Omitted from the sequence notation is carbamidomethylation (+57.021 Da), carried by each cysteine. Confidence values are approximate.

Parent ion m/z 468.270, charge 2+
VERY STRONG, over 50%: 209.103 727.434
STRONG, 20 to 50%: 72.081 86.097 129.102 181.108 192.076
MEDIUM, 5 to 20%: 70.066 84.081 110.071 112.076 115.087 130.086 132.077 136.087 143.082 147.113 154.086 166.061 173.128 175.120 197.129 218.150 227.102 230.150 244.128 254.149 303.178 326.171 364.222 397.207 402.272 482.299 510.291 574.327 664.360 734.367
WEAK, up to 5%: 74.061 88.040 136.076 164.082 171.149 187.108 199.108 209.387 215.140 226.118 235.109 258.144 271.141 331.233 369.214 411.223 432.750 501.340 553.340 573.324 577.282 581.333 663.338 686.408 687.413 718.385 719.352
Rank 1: AHPEVALAK [high]
Modified residues: none
Monoisotopic mass: 934.5236 Da
Backbone bonds with an ion: 7 of 8
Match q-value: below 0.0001
Protein match: Anion-transporting ATPase (RAM_45415, A0A9R0UE75)
Position in protein: 342-350
Species: Amycolatopsis mediterranei
Neutral mass: 934.525 Da
Assigned peaks: 209.103 (b2), 727.434 (y7), 181.108 (a2), 86.097 (L/I immonium), 129.102 (y1-H2O), 72.081 (V immonium), 84.081 (K-NH3 immonium), 397.207 (internal-PEVA), 110.071 (H immonium), 70.066 (P immonium), 326.171 (internal-PEV), 147.113 (y1), 227.102 (internal-PE), 510.291 (internal-PEVAL), 402.272 (y4), 218.150 (y2), 130.086 (y1-NH3), 364.222 (y7++), 581.333 (internal-PEVALA), 432.750 (y8++), 331.233 (y3), 501.340 (y5), 199.108 (internal-PE-CO), 718.385 (b7)

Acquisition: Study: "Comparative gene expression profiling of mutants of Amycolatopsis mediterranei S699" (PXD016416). Source species: Amycolatopsis mediterranei S699. Sample conditions: material: cells. Protein cleavage by trypsin. Instrument used: Q Exactive.